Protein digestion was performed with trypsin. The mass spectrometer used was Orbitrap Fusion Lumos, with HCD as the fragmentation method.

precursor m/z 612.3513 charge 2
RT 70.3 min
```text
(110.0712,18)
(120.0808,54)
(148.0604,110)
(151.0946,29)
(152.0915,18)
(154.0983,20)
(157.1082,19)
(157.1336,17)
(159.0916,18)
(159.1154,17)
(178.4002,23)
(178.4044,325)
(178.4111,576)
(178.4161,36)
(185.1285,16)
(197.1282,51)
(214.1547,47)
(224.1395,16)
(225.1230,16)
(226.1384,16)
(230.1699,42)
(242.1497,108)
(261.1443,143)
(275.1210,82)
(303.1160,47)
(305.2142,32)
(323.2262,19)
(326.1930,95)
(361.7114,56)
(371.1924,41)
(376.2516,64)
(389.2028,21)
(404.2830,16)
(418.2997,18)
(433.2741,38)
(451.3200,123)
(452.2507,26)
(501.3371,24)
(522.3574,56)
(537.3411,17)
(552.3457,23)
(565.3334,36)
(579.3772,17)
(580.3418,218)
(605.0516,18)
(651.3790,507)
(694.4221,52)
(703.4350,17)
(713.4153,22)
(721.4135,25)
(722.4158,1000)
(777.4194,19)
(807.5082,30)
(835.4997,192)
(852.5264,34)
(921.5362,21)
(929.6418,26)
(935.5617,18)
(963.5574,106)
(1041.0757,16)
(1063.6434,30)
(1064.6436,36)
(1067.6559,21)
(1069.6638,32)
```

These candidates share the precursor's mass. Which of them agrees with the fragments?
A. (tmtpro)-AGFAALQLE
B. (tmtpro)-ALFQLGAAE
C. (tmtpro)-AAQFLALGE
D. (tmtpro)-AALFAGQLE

It's A: (tmtpro)-AGFAALQLE. Matched b and y ions stand at 10 for A, 2 for B, 6 for C and 7 for D.

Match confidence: 99%
Ions assigned: 722.4158 (b5), 651.3790 (b4), 580.3418 (b3), 835.4997 (b6), 261.1443 (y2), 148.0604 (y1), 242.1497 (int. LQ), 963.5574 (b7), 376.2516 (b1), 120.0808 (immonium F), 694.4221 (a5), 214.1547 (int. LQ-CO), 371.1924 (y3-H2O), 433.2741 (b2), 305.2142 (whole tag), 807.5082 (a6), 552.3457 (a3), 389.2028 (y3), 935.5617 (a7), 157.1336 (int. AL-CO), 185.1285 (int. AL)